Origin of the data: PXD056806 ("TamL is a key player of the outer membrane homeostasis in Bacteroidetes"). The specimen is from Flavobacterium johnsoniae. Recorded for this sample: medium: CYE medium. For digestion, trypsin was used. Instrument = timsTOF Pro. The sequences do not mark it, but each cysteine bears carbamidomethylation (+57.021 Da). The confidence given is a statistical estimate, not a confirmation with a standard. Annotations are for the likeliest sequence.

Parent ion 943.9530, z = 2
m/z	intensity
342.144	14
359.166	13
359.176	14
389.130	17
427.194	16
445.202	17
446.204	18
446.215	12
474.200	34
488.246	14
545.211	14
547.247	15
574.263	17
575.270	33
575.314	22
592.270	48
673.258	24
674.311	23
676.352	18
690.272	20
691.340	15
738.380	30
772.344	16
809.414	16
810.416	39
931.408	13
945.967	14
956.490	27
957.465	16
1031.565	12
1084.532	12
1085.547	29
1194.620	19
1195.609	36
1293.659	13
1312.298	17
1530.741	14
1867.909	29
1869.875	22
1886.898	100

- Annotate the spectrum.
  - 575.314: y5
- 738.380: y6
- 809.414: y7
- 956.490: y8
- 1084.532: y9
- 359.176: b3
- 474.200: b4
- 690.272: b6
- 931.408: b8
- 342.144: b3-NH3
- 673.258: b6-NH3
- 446.204: a4
- 1886.898: parent

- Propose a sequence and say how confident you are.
  MNIDTDLQFAYTEGIR (confidence 99%)

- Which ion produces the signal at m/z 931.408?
  It is b8 at m/z 931.408: the first 8 residues (MNIDTDLQ), charge 1+.

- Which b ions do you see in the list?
  b3, b4, b6 and b8.

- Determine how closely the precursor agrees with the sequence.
  Theoretical m/z = 943.9513, thus error = +1.8 ppm.